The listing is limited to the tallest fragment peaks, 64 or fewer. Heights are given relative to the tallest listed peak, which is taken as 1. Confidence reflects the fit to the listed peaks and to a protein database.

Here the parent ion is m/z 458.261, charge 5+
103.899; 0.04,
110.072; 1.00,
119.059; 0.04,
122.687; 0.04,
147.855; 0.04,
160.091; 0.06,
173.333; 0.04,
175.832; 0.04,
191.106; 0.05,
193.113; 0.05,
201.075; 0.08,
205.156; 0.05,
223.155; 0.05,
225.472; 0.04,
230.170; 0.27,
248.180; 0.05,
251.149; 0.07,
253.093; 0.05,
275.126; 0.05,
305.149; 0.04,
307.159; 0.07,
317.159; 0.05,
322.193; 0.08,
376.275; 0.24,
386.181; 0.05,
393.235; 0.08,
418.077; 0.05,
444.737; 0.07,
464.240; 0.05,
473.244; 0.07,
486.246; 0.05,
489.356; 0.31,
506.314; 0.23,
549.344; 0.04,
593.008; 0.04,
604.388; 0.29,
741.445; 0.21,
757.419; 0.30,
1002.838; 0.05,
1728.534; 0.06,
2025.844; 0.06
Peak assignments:
y1+ +K[TMT6plex]: 376.275
y2+ +L: 489.356
y3+ +D: 604.388
y4+ +H: 741.445
b1+ +[TMT6plex]-Y: 393.235
b2+ +L: 506.314
b3++ +H: 322.193
b4+ +N: 757.419
b5++ +M: 444.737
b6-H2O++: 486.246
internal LH-CO: 223.155
internal LH: 251.149
internal HD: 253.093
internal HH: 275.126
imm(H): 110.072
cleaved tag: 230.170
Sequences that fit:
* [TMT6plex]-YLHNMTPPLLHHDLK[TMT6plex]: near certain, 99%
Mods: a TMT 6/10/11-plex tag on the N-terminus and a TMT 6/10/11-plex tag on K15 | Molecular formula: C100[13C]8H169N25[15N]2O25S | Intensity explained: 73% | Backbone bonds with an ion: 9 of 14 | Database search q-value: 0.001 | Source protein: Receptor-interacting serine/threonine-protein kinase 2 (RIPK2, O43353) | Location: 134-148 | Neutral mass: 2286.269 Da

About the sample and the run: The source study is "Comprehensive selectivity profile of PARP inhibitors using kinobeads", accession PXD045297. The sample comes from Homo sapiens. The sample: material: lysate mix of HEK293, K-562, HepG2 cells and placenta; method: kinobeads pull-down, TMT labelled. Enzymatic digestion was performed using trypsin.